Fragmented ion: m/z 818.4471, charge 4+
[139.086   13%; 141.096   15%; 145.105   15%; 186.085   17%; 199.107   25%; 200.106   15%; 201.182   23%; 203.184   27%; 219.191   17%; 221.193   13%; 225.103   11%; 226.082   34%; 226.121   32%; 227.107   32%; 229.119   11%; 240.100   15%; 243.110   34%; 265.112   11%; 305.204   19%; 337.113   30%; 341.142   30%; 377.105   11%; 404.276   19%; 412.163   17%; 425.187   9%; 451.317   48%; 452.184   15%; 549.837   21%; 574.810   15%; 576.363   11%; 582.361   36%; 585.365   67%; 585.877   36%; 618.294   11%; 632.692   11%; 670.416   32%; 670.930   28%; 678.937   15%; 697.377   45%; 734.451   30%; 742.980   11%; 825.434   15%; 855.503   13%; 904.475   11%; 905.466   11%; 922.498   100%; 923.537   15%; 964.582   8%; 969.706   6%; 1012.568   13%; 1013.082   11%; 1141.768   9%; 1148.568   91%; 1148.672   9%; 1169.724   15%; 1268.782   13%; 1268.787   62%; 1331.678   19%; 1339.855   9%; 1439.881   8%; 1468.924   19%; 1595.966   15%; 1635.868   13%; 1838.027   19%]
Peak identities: y1 +K[+304.2054] (451.317), y2 +M (582.361), y3 +D (697.377), y4 +Q (825.434), y5 +P (922.498), y7 2+ +PE (574.810), b1 +[+304.2054]-V (404.276), b8 (1169.724), b8 2+ (585.365), b9 +V (1268.787), b10 +A (1339.855), b10 2+ (670.416), b11 2+ +Q (734.451), b12 +Q (1595.966), b13 2+ +N (855.503), b14 +Q (1838.027), b16 2+ +GE (1012.568), y5-H2O (904.475), y5-NH3 (905.466), b8-H2O 2+ (576.363), internal EV (229.119), internal QN (243.110), internal PQD (341.142)
Peptide candidates:
1. [+304.2054]-VLRPQVTAVAQQNQGEVPEPQDMK[+304.2054], confident
Precursor error: -1.8 ppm
Share of listed intensity explained: 46%
Source protein: Cytoplasmic dynein 1 heavy chain 1 (DYNC1H1, Q14204)
Species: Homo sapiens
Neutral mass: 3269.759 Da

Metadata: Origin (species): Homo sapiens. Sample conditions: strain: Calu-3; material: cells. Digestion of the proteins employed trypsin. Data were collected on TripleTOF 5600.